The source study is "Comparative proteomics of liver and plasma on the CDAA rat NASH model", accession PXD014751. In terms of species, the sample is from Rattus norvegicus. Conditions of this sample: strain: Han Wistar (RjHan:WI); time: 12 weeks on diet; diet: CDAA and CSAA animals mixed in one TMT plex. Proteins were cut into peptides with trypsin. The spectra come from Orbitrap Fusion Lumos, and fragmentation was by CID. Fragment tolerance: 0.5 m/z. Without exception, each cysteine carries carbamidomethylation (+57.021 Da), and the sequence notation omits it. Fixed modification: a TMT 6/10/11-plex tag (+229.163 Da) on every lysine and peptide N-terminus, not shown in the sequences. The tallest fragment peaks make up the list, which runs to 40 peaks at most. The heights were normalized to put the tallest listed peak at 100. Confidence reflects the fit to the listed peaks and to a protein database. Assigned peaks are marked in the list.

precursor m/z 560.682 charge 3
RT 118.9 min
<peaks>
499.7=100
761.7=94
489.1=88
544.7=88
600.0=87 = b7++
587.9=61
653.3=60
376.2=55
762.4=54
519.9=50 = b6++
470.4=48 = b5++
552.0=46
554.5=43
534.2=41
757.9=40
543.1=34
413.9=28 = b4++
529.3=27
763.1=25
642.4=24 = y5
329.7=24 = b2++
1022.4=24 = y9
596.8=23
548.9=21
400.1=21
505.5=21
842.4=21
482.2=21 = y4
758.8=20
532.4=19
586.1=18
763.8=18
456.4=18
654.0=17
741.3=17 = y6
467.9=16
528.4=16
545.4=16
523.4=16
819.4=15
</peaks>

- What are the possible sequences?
  KAPALVCPPLR (high)

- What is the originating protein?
  Large ribosomal subunit protein mL50 (ENSRNOG00000068816, A0A8I6AF38), residues 82 to 92; number of other genes with the same peptide: 1.

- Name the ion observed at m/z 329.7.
  Peak at m/z 329.7, assigned b2++: the first 2 residues (KA), charge 2+.

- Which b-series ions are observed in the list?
  b2, b4, b5, b6 and b7.